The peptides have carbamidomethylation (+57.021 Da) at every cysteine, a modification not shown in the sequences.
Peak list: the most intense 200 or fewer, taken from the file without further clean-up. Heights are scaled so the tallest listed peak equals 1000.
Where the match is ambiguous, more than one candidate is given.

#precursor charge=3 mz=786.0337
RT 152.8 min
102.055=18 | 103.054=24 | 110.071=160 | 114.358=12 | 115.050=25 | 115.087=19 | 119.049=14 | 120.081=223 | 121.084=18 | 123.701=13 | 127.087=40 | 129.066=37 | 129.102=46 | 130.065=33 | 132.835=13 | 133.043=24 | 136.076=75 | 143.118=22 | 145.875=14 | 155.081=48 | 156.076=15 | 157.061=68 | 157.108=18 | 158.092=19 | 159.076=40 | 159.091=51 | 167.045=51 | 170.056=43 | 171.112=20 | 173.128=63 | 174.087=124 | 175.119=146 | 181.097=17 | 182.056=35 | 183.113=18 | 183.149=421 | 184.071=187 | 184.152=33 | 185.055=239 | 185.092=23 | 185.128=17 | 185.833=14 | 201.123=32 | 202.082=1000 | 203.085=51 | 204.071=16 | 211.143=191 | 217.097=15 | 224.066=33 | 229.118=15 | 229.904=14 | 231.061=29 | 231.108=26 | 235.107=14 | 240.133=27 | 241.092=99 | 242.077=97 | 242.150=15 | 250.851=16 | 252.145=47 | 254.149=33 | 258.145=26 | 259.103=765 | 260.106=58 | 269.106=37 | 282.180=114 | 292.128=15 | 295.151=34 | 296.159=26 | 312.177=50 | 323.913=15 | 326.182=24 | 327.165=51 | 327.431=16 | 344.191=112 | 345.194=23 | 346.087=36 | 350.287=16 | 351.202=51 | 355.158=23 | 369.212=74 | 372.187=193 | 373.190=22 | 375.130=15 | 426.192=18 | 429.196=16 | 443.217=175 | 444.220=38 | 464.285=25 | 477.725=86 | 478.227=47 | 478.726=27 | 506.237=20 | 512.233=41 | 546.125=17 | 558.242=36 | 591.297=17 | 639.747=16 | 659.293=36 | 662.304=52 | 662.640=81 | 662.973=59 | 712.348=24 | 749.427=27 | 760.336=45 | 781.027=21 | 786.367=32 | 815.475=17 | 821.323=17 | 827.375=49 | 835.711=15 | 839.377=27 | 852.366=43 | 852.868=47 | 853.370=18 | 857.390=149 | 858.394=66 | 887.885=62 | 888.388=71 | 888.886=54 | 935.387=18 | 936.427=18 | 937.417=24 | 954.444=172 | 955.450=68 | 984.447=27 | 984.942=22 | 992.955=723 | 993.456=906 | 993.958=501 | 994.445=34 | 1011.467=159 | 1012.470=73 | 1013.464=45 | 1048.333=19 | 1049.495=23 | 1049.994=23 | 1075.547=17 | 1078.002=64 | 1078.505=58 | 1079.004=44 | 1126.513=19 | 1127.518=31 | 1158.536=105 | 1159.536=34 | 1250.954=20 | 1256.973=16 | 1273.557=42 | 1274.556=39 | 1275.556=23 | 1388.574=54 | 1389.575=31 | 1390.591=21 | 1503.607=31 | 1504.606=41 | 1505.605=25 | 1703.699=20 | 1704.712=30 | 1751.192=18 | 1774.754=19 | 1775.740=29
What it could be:
* NSGLPIASLDDDFGPPTTDMHR | very high, 99%
PTMs: none
Molecular formula: C100H154N28O36S
Bonds covered: 18 of 21
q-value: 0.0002
Residues the ladder does not order: N1-S2, P5-I6, S8-L9
Fragment ions: b2 = 202.082, y18(2+)+i = 993.456, b3 = 259.103, y18(2+) = 992.955, y18(2+)+2i = 993.958, internal LP-CO = 183.149, b2-NH3 = 185.055, imm(F) = 120.081, b4 = 372.187, internal LP = 211.143, b2-H2O = 184.071, y3 = 443.217, y8 = 954.444, imm(H) = 110.071, y9 = 1011.467, y7 = 857.390, y1 = 175.119, a2 = 174.087, internal PIA = 282.180, a4 = 344.191, y10 = 1158.536, b3-H2O = 241.092, b3-NH3 = 242.077, y8(2+) = 477.725, internal PIAS = 369.212, y9+i = 1012.470, y16(2+)+i = 888.388, y8+i = 955.450, y7+i = 858.394, y20(2+) = 1078.002, internal SL-CO = 173.128, y16(2+) = 887.885, y20(2+)+i = 1078.505, b3+i = 260.106, y16(2+)+2i = 888.886, y12 = 1388.574, b2+i = 203.085, y2 = 312.177, internal GP = 155.081, y15(2+)+i = 852.868, y8(2+)+i = 478.227, y6 = 760.336, y20(2+)+2i = 1079.004, y15(2+) = 852.366, y11 = 1273.557, y13+i = 1504.606, internal PPTTD = 512.233, internal AS = 159.076, internal GP-CO = 127.087, y11+i = 1274.556, y3+i = 444.220, internal MH = 269.106, y5 = 659.293, internal DDD = 346.087, y4 = 558.242, y2-NH3 = 295.151, y10+i = 1159.536, y9-NH3 = 994.445, internal LP-CO+i = 184.152, internal SL = 201.123, y12+i = 1389.575, y13 = 1503.607, internal DD = 231.061, internal SGL-H2O = 240.133, y18-NH3(2+) = 984.447, y8(2+)+2i = 478.726, y7-H2O = 839.377, a3 = 231.108, internal PPT = 296.159, internal SGL = 258.145, y13+2i = 1505.605, y8-NH3 = 937.417, b4-NH3 = 355.158, y19(2+)+i = 1049.994, y19(2+) = 1049.495, y11+2i = 1275.556, a4+i = 345.194, y18-NH3(2+)+i = 984.942, internal GL-CO = 143.118, b4+i = 373.190, internal GL = 171.112, y9(2+) = 506.237, y1-NH3 = 158.092, y16 = 1774.754, y3-NH3 = 426.192, y1-H2O = 157.108, internal SL-H2O = 183.113, y8-H2O = 936.427, imm(F)+i = 121.084, y15(2+)+2i = 853.370, internal IA = 185.128, y7(2+) = 429.196, internal LD = 229.118

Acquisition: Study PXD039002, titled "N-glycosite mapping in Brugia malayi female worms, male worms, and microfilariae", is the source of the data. The sample under study is from Brugia malayi. Sample details: material: whole worms; time: adult male; treatment: PNGase F deglycosylation in 18O water; extract: total tryptic peptides (no enrichment). Protease: trypsin. The instrument used was Q Exactive.